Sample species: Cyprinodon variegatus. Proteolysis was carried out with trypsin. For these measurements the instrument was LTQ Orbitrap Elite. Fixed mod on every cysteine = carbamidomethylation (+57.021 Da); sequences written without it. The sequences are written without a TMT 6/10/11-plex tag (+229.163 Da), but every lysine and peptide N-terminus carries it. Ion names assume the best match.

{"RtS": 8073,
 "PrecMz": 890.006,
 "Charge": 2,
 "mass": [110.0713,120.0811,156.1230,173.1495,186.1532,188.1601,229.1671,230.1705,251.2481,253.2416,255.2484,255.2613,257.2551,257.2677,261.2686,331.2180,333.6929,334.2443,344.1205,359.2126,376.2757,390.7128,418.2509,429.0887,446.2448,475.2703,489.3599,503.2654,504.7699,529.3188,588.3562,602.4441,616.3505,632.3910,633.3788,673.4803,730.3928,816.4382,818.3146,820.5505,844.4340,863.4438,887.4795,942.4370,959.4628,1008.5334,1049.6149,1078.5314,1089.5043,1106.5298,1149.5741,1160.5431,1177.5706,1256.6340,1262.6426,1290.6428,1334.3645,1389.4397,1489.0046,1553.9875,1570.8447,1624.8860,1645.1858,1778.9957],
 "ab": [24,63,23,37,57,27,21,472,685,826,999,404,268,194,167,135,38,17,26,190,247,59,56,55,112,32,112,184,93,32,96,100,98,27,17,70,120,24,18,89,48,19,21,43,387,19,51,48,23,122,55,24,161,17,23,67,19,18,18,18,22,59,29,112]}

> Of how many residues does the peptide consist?
12 residues.

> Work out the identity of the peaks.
[(376.2757, "y(1)"), (489.3599, "y(2)"), (602.4441, "y(3)"), (673.4803, "y(4)"), (820.5505, "y(5)"), (1049.6149, "y(7)"), (359.2126, "b(1)"), (446.2448, "b(2)"), (503.2654, "b(3)"), (616.3505, "b(4)"), (730.3928, "b(5)"), (844.4340, "b(6)"), (959.4628, "b(7)"), (1106.5298, "b(8)"), (1177.5706, "b(9)"), (1290.6428, "b(10)"), (942.4370, "b(7)-NH3"), (1089.5043, "b(8)-NH3"), (1160.5431, "b(9)-NH3"), (331.2180, "a(1)"), (418.2509, "a(2)"), (475.2703, "a(3)"), (588.3562, "a(4)"), (816.4382, "a(6)"), (1078.5314, "a(8)"), (1149.5741, "a(9)"), (1778.9957, "p"), (344.1205, "int NND"), (120.0811, "imm. F"), (230.1705, "intact tag")]

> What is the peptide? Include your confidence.
ESGLNNDFALLK
ID confidence: near certain